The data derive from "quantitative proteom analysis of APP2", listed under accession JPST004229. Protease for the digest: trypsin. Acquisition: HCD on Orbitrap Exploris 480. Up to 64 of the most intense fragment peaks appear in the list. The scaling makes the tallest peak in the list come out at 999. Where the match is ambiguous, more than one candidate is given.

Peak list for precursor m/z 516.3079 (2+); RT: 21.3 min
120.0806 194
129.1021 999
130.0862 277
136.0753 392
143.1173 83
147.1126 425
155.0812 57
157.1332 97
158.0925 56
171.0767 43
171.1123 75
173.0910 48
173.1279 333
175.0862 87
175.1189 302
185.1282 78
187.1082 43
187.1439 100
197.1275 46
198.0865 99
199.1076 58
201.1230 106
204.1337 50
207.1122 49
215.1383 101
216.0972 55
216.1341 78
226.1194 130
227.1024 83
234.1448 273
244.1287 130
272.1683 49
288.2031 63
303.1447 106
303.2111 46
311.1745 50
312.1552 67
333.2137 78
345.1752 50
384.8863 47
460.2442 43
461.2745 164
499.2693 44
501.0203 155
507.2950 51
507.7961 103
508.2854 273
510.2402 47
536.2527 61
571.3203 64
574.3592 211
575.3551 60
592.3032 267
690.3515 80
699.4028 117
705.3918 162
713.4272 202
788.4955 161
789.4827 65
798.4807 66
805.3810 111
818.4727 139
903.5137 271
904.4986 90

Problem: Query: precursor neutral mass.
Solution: 1030.601 Da, from (m/z − 1.00728) × 2.

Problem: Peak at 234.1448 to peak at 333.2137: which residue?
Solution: With a residue mass of 99.0684, valine (V) matches the gap of 99.0689.

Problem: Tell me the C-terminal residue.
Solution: The residue is lysine (K).

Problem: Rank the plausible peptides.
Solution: KDTIIGAVSK (prob. 0.99)

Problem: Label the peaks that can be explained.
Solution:
y1-H2O 129.1021
y1-NH3 130.0862
y1 147.1126
a2 216.1341
b2-H2O 226.1194
b2-NH3 227.1024
y2 234.1448
b2 244.1287
y3 333.2137
b3 345.1752
y5 461.2745
parent-NH3²⁺ 507.7961
y6 574.3592
b7 699.4028
y8 788.4955
b8 798.4807
y9 903.5137

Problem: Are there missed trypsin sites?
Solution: Yes, 1: after K1.

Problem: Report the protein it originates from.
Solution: Thioredoxin M1, chloroplastic (At1g03680, O48737), residues 159 to 168 (not unique: other genes encoding it, 1).

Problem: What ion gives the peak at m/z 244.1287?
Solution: The peak at m/z 244.1287 is the ion b2, which here means the first 2 residues (KD), charge 1+.